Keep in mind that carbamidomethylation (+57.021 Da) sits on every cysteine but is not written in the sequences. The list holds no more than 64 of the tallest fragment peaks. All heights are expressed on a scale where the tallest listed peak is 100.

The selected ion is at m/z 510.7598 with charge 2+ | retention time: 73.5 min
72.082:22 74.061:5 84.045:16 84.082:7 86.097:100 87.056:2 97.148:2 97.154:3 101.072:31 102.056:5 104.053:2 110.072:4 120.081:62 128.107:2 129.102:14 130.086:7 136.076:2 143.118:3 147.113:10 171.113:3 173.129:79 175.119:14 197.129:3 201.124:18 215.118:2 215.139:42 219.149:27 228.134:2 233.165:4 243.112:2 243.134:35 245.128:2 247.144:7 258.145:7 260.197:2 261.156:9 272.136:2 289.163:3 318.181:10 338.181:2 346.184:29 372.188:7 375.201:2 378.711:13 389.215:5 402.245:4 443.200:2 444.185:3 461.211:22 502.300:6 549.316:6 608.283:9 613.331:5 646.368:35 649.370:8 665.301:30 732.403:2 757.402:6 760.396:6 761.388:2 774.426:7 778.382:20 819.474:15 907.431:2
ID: LEIGFN[Deamidated]GNR (very strong)
Modified residues: deamidation on N6; Formula: C44H69N13O15; Precursor mass error: +1.4 ppm; Share of listed intensity explained: 50%; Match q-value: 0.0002; From protein: Transmembrane 9 superfamily member 3 (Tm9sf3, Q9ET30); Protein positions: 159-167; Protein's organism: Mus musculus; Measured neutral mass: 1019.505 Da; Order not fixed by the main ion series: none
Fragment annotation: imm(E-H2O) (84.045), imm(L/I) (86.097), imm(N) (87.056), imm(E) (102.056), imm(F) (120.081), int. IG-CO (143.118), int. IG (171.113), y1 (175.119), a2 (215.139), b2 (243.134), y2-NH3 (272.136), y2 (289.163), int. IGF (318.181), y3 (346.184), y4-H2O (443.200), y4-NH3 (444.185), y4 (461.211), y5 (608.283), y6 (665.301), y7 (778.382), y8 (907.431)

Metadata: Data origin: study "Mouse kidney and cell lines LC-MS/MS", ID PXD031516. Biological source: Mus musculus. Experimental condition: genotype: wild type. Enzyme: trypsin. The technique used to fragment the peptides was HCD.